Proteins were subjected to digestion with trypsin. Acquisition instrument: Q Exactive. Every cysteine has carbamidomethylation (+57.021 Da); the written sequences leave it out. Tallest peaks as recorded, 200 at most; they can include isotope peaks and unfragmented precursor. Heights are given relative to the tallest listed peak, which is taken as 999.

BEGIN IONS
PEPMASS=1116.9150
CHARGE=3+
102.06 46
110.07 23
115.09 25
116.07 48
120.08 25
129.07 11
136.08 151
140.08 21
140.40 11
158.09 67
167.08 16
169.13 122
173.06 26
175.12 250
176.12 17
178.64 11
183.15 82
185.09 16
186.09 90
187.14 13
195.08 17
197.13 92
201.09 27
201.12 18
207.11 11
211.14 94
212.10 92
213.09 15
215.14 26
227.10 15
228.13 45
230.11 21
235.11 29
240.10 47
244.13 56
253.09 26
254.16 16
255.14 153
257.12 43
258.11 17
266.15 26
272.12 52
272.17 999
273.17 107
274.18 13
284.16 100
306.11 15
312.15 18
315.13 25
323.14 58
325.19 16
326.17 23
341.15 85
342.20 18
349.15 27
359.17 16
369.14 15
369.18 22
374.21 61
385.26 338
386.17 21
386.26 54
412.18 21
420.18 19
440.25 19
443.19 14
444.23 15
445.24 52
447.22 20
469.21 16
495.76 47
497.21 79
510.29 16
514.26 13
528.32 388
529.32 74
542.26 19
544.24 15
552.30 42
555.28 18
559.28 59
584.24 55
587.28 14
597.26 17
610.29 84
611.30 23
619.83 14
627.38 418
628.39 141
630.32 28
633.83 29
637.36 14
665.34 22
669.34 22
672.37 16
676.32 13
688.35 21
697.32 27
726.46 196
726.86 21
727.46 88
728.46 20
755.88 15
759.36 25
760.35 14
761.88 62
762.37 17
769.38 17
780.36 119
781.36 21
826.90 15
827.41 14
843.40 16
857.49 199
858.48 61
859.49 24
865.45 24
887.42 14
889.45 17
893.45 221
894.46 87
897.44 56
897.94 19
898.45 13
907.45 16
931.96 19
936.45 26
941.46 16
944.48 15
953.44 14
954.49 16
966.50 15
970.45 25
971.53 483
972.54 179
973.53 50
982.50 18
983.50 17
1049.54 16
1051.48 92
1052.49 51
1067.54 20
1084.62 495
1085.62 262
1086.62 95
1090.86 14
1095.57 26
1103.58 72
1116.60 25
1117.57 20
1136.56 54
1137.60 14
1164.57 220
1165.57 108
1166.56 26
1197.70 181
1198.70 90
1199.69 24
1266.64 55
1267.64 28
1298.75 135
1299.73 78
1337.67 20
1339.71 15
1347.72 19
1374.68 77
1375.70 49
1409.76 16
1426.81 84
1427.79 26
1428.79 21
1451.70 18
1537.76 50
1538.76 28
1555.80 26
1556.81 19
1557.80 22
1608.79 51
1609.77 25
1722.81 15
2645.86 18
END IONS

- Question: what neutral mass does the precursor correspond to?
  With 1.00728 as the proton mass, (m/z − 1.00728) × 3 = 3347.723 Da.

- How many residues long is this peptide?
  Length: 30 residues.

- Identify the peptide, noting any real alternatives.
  DGVPVSPFHDIPLYANAEQTILNMVVE[Methyl]IPR
Probability: 90%

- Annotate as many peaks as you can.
  175.12 -> y(1), 272.17 -> y(2), 385.26 -> y(3), 528.32 -> y(4), 627.38 -> y(5), 726.46 -> y(6), 857.49 -> y(7), 971.53 -> y(8), 1084.62 -> y(9), 1197.70 -> y(10), 1298.75 -> y(11), 1426.81 -> y(12), 173.06 -> b(2), 272.12 -> b(3), 369.18 -> b(4), 555.28 -> b(6), 936.45 -> b(9), 1051.48 -> b(10), 1164.57 -> b(11), 1537.76 -> b(14), 769.38 -> b(14)++, 1608.79 -> b(15), 897.44 -> b(17)++, 158.09 -> y(1)-NH3, 254.16 -> y(2)-H2O, 255.14 -> y(2)-NH3, 510.29 -> y(4)-H2O, 1409.76 -> y(12)-NH3, 953.44 -> b(18)-NH3++, 244.13 -> a(3), 167.08 -> int(SP-H2O), 169.13 -> int(VP-CO), 183.15 -> int(IP-CO), 185.09 -> int(SP), 186.09 -> int(AN), 187.14 -> int(TI-CO), 197.13 -> int(VP), 201.09 -> int(AE), 207.11 -> int(YA-CO), 211.14 -> int(IP), 212.10 -> int(QT-H2O), 215.14 -> int(TI), 228.13 -> int(LN), 230.11 -> int(QT), 235.11 -> int(YA), 240.10 -> int(EQ-H2O), 253.09 -> int(HD), 257.12 -> int(ANA), 258.11 -> int(EQ), 266.15 -> int(PVS-H2O), 284.16 -> int(PVS), 315.13 -> int(NAE), 326.17 -> int(DIP), 342.20 -> int(VVE[Methyl]), 349.15 -> int(YAN), 374.21 -> int(PLY), 386.17 -> int(ANAE), 443.19 -> int(NAEQ), 444.23 -> int(NMVV), 445.24 -> int(PLYA), 497.21 -> int(PFHD), 559.28 -> int(PLYAN), 610.29 -> int(PFHDI), 630.32 -> int(PLYANA), 665.34 -> int(PVSPFH), 102.06 -> imm E, 110.07 -> imm H, 120.08 -> imm F, 136.08 -> imm Y, 176.12 -> y(1) isotope, 273.17 -> y(2) isotope, 274.18 -> y(2) 2nd isotope, 386.26 -> y(3) isotope, 529.32 -> y(4) isotope, 611.30 -> int(PFHDI) isotope, 628.39 -> y(5) isotope, 727.46 -> y(6) isotope, 728.46 -> y(6) 2nd isotope, 897.94 -> b(17)++ isotope, 898.45 -> b(17)++ 2nd isotope, 972.54 -> y(8) isotope, 1052.49 -> b(10) isotope, 1085.62 -> y(9) isotope, 1086.62 -> y(9) 2nd isotope, 1165.57 -> b(11) isotope, 1198.70 -> y(10) isotope, 1538.76 -> b(14) isotope